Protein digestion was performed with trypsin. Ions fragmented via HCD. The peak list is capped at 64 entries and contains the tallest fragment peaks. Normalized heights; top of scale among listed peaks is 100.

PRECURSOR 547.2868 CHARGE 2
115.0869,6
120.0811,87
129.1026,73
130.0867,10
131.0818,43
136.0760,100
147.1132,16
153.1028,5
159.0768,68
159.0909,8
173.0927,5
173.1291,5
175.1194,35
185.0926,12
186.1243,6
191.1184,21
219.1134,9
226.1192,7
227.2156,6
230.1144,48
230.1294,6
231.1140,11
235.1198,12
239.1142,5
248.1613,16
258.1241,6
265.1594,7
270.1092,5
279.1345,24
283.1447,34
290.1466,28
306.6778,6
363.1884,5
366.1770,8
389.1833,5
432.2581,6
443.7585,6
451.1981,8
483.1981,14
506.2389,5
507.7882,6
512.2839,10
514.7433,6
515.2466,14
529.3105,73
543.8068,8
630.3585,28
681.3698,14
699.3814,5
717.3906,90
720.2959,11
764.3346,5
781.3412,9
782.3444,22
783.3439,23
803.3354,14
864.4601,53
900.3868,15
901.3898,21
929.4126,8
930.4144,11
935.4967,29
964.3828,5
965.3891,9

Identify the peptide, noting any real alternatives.
SAAFSTPGSLR, 99%

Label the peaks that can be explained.
175.1194: y1+ +R; 432.2581: y4+ +GSL; 529.3105: y5+ +P; 265.1594: y5++; 630.3585: y6+ +T; 717.3906: y7+ +S; 864.4601: y8+ +F; 935.4967: y9+ +A; 159.0768: b2+ +SA; 230.1144: b3+ +A; 512.2839: y5-NH3+; 306.6778: y6-H2O++; 699.3814: y7-H2O+; 131.0818: a2+; 191.1184: int AF-CO; 219.1134: int AF; 120.0811: F immonium